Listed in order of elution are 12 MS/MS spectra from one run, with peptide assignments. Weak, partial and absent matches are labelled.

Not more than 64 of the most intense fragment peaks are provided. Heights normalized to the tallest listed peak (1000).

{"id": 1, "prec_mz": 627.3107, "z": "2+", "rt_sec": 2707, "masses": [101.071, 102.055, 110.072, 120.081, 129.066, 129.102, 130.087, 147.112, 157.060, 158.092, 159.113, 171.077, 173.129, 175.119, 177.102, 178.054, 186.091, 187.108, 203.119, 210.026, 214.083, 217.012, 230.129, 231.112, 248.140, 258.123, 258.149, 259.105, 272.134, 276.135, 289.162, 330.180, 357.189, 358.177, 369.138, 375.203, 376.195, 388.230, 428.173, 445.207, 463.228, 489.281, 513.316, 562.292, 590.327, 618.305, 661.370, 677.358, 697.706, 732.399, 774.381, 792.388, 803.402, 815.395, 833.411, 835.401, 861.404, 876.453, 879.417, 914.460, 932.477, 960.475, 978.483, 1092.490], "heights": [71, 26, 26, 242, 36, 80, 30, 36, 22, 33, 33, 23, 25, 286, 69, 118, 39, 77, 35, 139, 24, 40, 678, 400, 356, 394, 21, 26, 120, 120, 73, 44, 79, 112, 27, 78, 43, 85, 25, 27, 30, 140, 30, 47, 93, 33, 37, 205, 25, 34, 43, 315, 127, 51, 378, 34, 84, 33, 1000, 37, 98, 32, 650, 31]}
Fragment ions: 175.12 (y1), 289.16 (y2), 388.23 (y3), 489.28 (y4), 590.33 (y5), 677.36 (y6), 792.39 (y7), 879.42 (y8), 978.48 (y9), 276.14 (b2), 375.20 (b3), 158.09 (y1-NH3), 272.13 (y2-NH3), 330.18 (y6-H2O(2+)), 774.38 (y7-H2O), 861.40 (y8-H2O), 960.48 (y9-H2O), 258.12 (b2-H2O), 259.11 (b2-NH3), 357.19 (b3-H2O), 358.18 (b3-NH3), 445.21 (b4-NH3), 101.07 (a1), 248.14 (a2), 618.31 (parent-H2O(2+)), 159.11 (int VS-CO), 187.11 (int VS), 120.08 (imm. F)
Best hit: QFVSS(fo)STTVNR - 90%
Monoisotopic mass: 1252.6048 Da
Share of listed intensity explained: 62%
Neutral mass: 1252.607 Da
Residues whose order the peaks leave open: Q1-F2

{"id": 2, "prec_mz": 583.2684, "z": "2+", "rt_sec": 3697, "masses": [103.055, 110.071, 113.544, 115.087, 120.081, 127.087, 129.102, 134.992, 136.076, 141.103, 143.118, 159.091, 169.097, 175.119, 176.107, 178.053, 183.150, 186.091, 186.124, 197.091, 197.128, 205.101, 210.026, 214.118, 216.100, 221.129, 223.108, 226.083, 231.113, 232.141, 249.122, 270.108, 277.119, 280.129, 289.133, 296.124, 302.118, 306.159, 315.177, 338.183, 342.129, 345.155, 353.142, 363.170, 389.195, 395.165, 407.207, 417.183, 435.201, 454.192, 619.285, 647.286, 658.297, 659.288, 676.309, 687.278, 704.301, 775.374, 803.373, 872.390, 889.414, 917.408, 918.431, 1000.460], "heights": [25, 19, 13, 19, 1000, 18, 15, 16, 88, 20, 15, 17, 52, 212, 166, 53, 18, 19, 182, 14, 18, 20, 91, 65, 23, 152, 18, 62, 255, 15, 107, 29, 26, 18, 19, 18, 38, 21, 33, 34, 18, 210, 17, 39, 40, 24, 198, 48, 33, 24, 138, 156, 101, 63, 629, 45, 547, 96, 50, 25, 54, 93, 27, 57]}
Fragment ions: 175.12 (y1), 306.16 (y2), 435.20 (y3), 647.29 (y5), 704.30 (y6), 803.37 (y7), 917.41 (y8), 249.12 (b2), 363.17 (b3), 289.13 (y2-NH3), 417.18 (y3-H2O), 687.28 (y6-NH3), 1000.46 (y9-H2O), 231.11 (b2-H2O), 345.16 (b3-H2O), 221.13 (a2), 186.12 (int NV-CO), 214.12 (int NV), 270.11 (int GPD), 342.13 (int PDT(fo)), 120.08 (imm. F)
Best hit: FTNVGPDT(fo)MR - 30%
Neutral mass: 1164.522 Da

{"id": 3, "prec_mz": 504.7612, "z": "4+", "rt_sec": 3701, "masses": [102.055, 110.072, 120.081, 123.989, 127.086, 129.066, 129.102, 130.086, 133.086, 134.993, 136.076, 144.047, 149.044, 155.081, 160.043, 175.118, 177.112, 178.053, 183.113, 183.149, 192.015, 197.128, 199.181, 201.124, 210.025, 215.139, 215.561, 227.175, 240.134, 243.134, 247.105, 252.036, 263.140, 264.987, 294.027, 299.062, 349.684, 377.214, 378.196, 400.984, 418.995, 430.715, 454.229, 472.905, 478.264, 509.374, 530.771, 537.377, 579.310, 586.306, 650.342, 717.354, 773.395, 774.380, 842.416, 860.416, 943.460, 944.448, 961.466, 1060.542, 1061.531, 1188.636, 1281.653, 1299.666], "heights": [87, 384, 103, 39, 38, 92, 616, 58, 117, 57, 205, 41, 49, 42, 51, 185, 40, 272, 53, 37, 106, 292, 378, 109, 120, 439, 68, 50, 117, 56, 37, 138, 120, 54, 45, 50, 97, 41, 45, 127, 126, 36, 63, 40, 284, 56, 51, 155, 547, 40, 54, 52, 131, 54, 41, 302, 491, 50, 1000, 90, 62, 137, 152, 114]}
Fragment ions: 175.12 (y1), 377.21 (y3), 478.26 (y4), 579.31 (y5), 773.40 (y7), 860.42 (y8), 430.72 (y8(2+)), 961.47 (y9), 1060.54 (y10), 530.77 (y10(2+)), 1188.64 (y11), 774.38 (y14(2+)), 243.13 (b2), 349.68 (y6-H2O(2+)), 378.20 (y7-H2O(2+)), 842.42 (y8-H2O), 943.46 (y9-H2O), 944.45 (y9-NH3), 586.31 (y11-NH3(2+)), 1299.67 (y12-H2O), 650.34 (y12-H2O(2+)), 102.06 (a1), 215.14 (a2), 183.11 (int VT-H2O), 199.18 (int LL-CO), 201.12 (int VT), 227.18 (int LL), 110.07 (imm. H)
Best hit: ELLIDN(deam)EKVTSGHTTTTR - 90%
Monoisotopic mass: 2015.0171 Da
Share of listed intensity explained: 58%
Neutral mass: 2015.016 Da
Residues whose order the peaks leave open: E1-L2, D5-E7, G12-H13

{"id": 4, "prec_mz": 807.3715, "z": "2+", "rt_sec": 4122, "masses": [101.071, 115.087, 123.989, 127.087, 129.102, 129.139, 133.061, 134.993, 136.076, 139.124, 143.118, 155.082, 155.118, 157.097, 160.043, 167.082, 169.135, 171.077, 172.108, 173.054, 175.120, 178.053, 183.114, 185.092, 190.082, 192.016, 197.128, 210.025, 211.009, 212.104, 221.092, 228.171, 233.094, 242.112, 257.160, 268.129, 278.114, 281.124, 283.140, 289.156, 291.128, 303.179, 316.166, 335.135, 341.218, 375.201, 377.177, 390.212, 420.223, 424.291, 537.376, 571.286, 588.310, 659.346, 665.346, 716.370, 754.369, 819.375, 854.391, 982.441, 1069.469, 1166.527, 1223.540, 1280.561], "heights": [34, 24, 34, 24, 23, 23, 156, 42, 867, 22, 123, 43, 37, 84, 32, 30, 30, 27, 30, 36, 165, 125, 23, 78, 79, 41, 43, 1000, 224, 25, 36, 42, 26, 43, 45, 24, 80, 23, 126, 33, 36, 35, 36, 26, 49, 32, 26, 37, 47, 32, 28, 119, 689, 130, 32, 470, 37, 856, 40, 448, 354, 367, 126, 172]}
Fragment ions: 175.12 (y1), 303.18 (y2), 390.21 (y3), 588.31 (y5), 659.35 (y6), 716.37 (y7), 819.38 (y8), 982.44 (y9), 1069.47 (y10), 1166.53 (y11), 1223.54 (y12), 1280.56 (y13), 571.29 (y5-NH3), 316.17 (b3-H2O), 143.12 (a2), 127.09 (int GP-CO), 155.08 (int GP), 157.10 (int PS-CO), 167.08 (int PS-H2O), 185.09 (int PS), 212.10 (int GGP), 221.09 (int YG), 242.11 (int GPS), 278.11 (int YGG), 101.07 (imm. Q), 136.08 (imm. Y)
Best hit: GLYGGPSYCGAPTSQR - 90%
Neutral mass: 1612.728 Da

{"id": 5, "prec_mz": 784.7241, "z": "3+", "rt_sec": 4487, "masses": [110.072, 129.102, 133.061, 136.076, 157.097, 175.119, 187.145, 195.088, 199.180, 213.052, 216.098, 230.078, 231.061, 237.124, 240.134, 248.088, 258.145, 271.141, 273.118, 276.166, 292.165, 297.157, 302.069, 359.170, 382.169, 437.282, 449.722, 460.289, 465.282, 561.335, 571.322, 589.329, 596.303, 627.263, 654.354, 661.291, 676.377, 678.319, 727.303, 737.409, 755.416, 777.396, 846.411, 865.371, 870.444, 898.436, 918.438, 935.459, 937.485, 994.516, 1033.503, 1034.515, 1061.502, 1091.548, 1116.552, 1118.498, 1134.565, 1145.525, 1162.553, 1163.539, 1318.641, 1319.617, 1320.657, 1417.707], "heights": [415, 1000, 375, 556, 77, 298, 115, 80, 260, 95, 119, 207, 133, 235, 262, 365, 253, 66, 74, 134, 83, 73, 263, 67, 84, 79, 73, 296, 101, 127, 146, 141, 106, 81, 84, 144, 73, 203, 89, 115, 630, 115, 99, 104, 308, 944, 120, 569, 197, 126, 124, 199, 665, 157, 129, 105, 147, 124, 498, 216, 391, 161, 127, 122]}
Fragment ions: 175.12 (y1), 276.17 (y2), 460.29 (y4), 561.34 (y5), 755.42 (y7), 870.44 (y8), 1033.50 (y9), 1162.55 (y10), 1318.64 (y12), 1417.71 (y13), 292.17 (b2), 678.32 (b6), 777.40 (b7), 935.46 (b9), 1034.52 (b10), 1091.55 (b11), 737.41 (y7-H2O), 1145.53 (y10-NH3), 661.29 (b6-NH3), 846.41 (b8-H2O), 918.44 (b9-NH3), 129.10 (int VG-CO), 157.10 (int VG), 195.09 (int GH), 216.10 (int SQ), 240.13 (int VSA-H2O), 258.15 (int VSA), 271.14 (int GNV), 273.12 (int SQG), 110.07 (imm. H), 136.08 (imm. Y)
Best hit: KYSQGNVSAVGVT(fo)YDGHTALTR - 55%
Neutral mass: 2351.150 Da

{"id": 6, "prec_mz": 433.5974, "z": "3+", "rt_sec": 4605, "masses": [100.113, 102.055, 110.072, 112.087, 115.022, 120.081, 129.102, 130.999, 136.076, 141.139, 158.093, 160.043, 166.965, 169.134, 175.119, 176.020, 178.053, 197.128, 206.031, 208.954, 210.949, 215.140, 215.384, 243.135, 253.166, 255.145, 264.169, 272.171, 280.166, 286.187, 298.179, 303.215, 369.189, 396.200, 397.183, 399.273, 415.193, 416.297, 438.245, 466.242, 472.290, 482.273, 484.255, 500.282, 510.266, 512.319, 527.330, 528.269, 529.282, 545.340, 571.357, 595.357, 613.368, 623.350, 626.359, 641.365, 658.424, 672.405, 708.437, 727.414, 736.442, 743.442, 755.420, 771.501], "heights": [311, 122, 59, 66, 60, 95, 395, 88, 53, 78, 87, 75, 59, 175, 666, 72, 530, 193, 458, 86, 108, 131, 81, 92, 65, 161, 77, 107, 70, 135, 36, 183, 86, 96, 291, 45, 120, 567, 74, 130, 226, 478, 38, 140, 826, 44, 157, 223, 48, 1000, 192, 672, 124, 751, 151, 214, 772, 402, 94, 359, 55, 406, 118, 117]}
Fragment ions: 175.12 (y1), 303.22 (y2), 416.30 (y3), 545.34 (y4), 658.42 (y5), 771.50 (y6), 415.19 (b3), 641.37 (b5), 158.09 (y1-NH3), 286.19 (y2-NH3), 399.27 (y3-NH3), 527.33 (y4-H2O), 264.17 (y4-H2O(2+)), 397.18 (b3-H2O), 510.27 (b4-H2O), 623.35 (b5-H2O), 736.44 (b6-H2O), 613.37 (a5), 197.13 (int TL-H2O), 215.14 (int TL), 243.14 (int LE), 102.06 (imm. E), 112.09 (imm. R-NH3)
Best hit: (ac)-RDTLLLELKR - 85%
Monoisotopic mass: 1297.7718 Da
Share of listed intensity explained: 49%
Neutral mass: 1297.770 Da
Residues whose order the peaks leave open: R1-T3

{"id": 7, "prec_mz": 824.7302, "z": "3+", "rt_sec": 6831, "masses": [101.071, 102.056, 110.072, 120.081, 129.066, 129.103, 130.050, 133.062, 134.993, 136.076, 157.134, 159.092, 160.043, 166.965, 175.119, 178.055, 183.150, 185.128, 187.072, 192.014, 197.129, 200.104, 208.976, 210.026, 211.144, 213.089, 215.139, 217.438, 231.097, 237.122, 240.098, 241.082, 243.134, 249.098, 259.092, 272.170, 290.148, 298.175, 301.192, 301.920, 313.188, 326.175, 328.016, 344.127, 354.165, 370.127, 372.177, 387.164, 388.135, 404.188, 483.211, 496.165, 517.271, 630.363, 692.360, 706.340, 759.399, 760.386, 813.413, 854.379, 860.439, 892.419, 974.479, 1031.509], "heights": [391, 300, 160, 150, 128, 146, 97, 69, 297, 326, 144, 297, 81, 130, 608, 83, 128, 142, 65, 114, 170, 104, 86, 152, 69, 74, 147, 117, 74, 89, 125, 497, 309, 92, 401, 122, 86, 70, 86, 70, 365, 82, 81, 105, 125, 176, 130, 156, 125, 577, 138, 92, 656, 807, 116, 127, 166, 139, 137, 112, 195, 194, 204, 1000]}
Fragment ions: nothing assigned
Best hit: none found
Neutral mass: 2471.169 Da

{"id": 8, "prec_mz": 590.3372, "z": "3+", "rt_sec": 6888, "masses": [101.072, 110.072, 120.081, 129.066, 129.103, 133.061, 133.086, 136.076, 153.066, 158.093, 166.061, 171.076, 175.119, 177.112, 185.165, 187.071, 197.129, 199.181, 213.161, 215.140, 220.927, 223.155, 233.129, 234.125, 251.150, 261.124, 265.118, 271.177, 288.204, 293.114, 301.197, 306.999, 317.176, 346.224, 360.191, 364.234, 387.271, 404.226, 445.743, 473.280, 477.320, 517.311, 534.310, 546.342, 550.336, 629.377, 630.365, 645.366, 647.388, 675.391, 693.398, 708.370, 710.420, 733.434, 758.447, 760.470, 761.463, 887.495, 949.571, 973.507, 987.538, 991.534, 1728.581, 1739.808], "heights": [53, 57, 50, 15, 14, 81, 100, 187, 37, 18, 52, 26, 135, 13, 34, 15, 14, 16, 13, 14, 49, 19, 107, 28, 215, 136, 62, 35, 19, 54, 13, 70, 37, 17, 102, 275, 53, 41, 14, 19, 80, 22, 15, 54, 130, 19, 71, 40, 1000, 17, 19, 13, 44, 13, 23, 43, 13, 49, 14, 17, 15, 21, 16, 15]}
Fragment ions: 175.12 (y1), 288.20 (y2), 387.27 (y3), 550.34 (y4), 647.39 (y5), 760.47 (y6), 251.15 (b2), 364.23 (b3), 477.32 (b4), 693.40 (b6), 158.09 (y1-NH3), 271.18 (y2-NH3), 630.37 (y5-NH3), 346.22 (b3-H2O), 546.34 (b5-H2O), 675.39 (b6-H2O), 445.74 (b8-H2O(2+)), 991.53 (b9-H2O), 223.16 (a2), 185.17 (int VL-CO), 197.13 (int TI-H2O), 213.16 (int VL), 215.14 (int TI), 233.13 (int PY-CO), 261.12 (int PY), 360.19 (int PYV), 473.28 (int IPYV), 101.07 (imm. Q), 110.07 (imm. H), 136.08 (imm. Y)
Best hit: IHLIST(fo)QSTIPYVLR - 80% / IHLIS(fo)TQSTIPYVLR - 5%
Neutral mass: 1767.990 Da

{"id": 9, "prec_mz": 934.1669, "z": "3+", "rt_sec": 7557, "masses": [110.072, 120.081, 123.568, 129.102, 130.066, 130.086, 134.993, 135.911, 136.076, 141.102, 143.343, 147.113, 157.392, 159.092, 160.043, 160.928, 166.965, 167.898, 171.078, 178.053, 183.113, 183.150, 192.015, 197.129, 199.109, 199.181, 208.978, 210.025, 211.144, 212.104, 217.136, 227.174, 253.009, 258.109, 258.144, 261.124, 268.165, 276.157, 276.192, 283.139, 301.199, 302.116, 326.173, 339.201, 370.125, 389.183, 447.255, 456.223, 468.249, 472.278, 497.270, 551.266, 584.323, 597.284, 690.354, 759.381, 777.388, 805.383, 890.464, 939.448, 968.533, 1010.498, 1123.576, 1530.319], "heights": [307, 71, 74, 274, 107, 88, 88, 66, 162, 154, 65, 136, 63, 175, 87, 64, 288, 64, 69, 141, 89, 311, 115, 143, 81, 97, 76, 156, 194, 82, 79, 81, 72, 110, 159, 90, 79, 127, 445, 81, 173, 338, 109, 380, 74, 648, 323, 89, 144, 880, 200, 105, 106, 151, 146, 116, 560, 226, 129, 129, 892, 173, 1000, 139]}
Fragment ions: 147.11 (y1), 276.16 (y2), 472.28 (y4), 968.53 (y9), 584.32 (b6), 939.45 (b9), 1010.50 (b10), 1123.58 (b11), 129.10 (y1-H2O), 130.09 (y1-NH3), 258.14 (y2-H2O), 130.07 (y2-NH3(2+)), 212.10 (int GGP), 326.17 (int PVE), 339.20 (int PLQ), 468.25 (int PLQE), 497.27 (int PASQL), 120.08 (imm. F)
Best hit: KGGPPFPQ(deam)EAIPLQEELPASQLPVEK - 85%
Monoisotopic mass: 2799.4695 Da
Share of listed intensity explained: 41%
Neutral mass: 2799.479 Da
Residues whose order the peaks leave open: K1-F6, P7-E9, P12-L17, P18-L22, P23-V24

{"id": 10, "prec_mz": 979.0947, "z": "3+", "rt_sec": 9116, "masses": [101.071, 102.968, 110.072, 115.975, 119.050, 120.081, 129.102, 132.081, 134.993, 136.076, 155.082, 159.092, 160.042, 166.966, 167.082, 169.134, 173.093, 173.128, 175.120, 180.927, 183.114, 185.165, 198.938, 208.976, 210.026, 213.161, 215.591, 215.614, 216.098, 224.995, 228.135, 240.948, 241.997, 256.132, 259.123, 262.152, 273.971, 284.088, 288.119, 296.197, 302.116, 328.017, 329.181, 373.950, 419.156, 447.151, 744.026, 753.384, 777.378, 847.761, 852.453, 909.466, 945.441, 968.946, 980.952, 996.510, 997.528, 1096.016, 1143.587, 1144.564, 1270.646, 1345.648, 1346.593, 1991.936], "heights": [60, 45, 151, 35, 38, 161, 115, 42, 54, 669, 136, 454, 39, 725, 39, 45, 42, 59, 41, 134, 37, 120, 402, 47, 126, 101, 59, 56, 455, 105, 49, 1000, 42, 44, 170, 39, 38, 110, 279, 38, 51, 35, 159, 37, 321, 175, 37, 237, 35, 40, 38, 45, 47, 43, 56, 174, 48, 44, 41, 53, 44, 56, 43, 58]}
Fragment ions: 175.12 (y1), 262.15 (y2), 753.38 (y6), 852.45 (y7), 909.47 (y8), 996.51 (y9), 1143.59 (y10), 1345.65 (y12), 101.07 (imm. Q), 120.08 (imm. F), 136.08 (imm. Y)
Best hit: SYCGAPTSQRNDYFSDFSGVYSQISR - 80%
Neutral mass: 2934.262 Da

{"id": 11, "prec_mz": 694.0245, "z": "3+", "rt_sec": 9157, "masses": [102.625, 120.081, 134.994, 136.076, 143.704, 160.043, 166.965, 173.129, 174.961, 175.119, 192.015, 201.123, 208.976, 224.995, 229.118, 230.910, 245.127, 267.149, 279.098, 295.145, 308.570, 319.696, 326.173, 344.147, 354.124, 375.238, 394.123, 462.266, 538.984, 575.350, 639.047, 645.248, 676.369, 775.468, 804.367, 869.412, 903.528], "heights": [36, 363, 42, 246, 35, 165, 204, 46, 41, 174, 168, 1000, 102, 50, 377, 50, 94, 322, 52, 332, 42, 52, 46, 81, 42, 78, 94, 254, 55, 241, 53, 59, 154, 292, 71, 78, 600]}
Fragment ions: 175.12 (y1), 375.24 (y3), 462.27 (y4), 575.35 (y5), 775.47 (y7), 903.53 (y9), 229.12 (b2), 245.13 (y2-NH3), 201.12 (a2), 279.10 (int DY), 344.15 (int LDD), 394.12 (int DDY), 136.08 (imm. Y)
Best hit: DLLDDYVNTQGASLLSLSR - 90%
Monoisotopic mass: 2079.0484 Da
Share of listed intensity explained: 58%
Neutral mass: 2079.052 Da
Residues whose order the peaks leave open: D1-L2, L3-Q10, G11-A12, S13-L14, L17-S18

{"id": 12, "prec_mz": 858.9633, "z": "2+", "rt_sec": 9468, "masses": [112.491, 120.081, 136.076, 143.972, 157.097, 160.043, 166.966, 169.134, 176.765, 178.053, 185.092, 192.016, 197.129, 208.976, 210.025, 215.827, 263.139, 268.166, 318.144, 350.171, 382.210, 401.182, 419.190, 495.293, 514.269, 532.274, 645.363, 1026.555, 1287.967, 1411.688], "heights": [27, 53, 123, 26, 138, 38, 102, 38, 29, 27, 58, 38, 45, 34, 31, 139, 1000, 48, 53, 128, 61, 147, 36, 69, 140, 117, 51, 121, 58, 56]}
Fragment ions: 263.14 (y2), 350.17 (y3), 268.17 (b3), 532.27 (b5), 645.36 (b6), 1026.56 (b10), 514.27 (b5-H2O), 157.10 (int SP-CO), 169.13 (int PV-CO), 185.09 (int SP), 197.13 (int PV), 318.14 (int PGY), 382.21 (int PVAN), 419.19 (int PGYT), 495.29 (int PVANI), 120.08 (imm. F), 136.08 (imm. Y)
Best hit: IPGYTIPVANIEVSPF - 90%
Monoisotopic mass: 1715.9134 Da
Share of listed intensity explained: 75%
Neutral mass: 1715.912 Da
Residues whose order the peaks leave open: I1-G3, Y4-T5, P7-N10, I11-V13, P15-F16

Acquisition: The enzyme used for digestion was trypsin. Instrument | Q Exactive HF.